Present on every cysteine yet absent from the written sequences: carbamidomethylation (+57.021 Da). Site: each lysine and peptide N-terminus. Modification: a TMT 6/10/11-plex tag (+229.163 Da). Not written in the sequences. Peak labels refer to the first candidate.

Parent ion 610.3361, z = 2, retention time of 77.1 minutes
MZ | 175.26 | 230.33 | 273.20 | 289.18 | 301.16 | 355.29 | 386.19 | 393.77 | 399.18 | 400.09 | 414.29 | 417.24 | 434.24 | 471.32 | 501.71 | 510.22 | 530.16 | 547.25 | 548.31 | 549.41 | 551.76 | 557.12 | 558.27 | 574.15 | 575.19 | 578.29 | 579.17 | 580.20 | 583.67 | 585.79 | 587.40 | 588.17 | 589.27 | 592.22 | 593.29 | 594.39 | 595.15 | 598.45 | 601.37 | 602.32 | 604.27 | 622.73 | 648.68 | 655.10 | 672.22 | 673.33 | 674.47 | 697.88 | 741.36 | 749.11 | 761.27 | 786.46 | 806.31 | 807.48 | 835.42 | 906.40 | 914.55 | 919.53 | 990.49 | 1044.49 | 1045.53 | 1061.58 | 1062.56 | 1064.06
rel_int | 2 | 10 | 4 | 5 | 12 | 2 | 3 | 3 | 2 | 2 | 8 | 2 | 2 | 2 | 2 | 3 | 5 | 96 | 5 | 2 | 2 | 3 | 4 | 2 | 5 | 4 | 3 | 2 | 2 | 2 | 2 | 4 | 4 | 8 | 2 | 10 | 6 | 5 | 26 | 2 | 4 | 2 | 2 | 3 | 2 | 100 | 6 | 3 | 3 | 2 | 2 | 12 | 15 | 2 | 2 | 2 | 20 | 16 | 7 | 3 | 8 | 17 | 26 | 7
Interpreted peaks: 434.24 y3; 547.25 y4; 806.31 y7; 919.53 y8; 301.16 b1; 414.29 b2; 471.32 b3; 558.27 b4; 673.33 b5; 786.46 b6; 914.55 b7; 1045.53 b8; 289.18 y2-NH3; 417.24 y3-NH3; 530.16 y4-NH3; 273.20 a1; 386.19 a2; 601.37 precursor-H2O²⁺; 548.31 y4 M+1; 674.47 b5 M+1; 807.48 y7 M+1
Putative peptide: ALGSDLQMR
Match probability: 0.99
Monoisotopic mass: 1218.6593 Da
Bond coverage: 8 of 8
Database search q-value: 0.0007
Taxon: Paratrimastix pyriformis
Precursor neutral mass: 1218.658 Da

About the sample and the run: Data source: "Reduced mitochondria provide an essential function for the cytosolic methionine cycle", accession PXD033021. The sample was taken from Paratrimastix pyriformis. Recorded for this sample: material: cells; tmt channels: differential centrifugation subcellular fractions (LOPIT). Cleavage enzyme: trypsin. Fragment spectra were generated by CID and measured on Orbitrap Fusion. Fragment masses are of low resolution, good to about 0.5 m/z.